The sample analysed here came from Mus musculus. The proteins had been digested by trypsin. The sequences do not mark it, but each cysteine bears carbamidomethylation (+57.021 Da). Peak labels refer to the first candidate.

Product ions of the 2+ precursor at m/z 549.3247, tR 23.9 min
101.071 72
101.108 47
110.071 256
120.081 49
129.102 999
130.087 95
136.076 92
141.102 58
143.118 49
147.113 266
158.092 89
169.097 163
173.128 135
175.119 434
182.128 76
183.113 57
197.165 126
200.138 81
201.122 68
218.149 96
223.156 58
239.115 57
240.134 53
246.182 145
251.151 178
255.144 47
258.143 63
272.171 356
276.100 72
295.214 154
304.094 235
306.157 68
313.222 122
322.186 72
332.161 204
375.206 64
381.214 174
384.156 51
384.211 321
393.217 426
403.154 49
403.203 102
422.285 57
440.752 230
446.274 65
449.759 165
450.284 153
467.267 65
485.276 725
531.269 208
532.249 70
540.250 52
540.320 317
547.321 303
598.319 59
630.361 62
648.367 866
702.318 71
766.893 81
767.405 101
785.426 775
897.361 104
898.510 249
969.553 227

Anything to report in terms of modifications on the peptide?
Negative.

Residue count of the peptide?
The peptide has 10 residues.

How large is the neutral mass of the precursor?
1096.635 Da; that is (m/z − 1.00728) times 2.

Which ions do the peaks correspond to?
175.119,y(1)
446.274,y(4)
547.321,y(5)
648.367,y(6)
785.426,y(7)
393.217,y(7) 2+
898.510,y(8)
449.759,y(8) 2+
969.553,y(9)
485.276,y(9) 2+
200.138,b(2)
313.222,b(3)
450.284,b(4)
158.092,y(1)-NH3
630.361,y(6)-H2O
767.405,y(7)-H2O
384.211,y(7)-H2O 2+
440.752,y(8)-H2O 2+
182.128,b(2)-H2O
183.113,b(2)-NH3
295.214,b(3)-H2O
101.108,a(1)
422.285,a(4)
540.320,prec-H2O 2+
173.128,SL-CO internal
201.122,SL internal
223.156,LH-CO internal
239.115,HT internal
251.151,LH internal
322.186,ALH internal
110.071,immonium H

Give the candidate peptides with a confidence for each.
KALHTTASLR
Est. probability: 99%
Other candidates: nothing close

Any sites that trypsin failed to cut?
1; cleavage was missed after K1.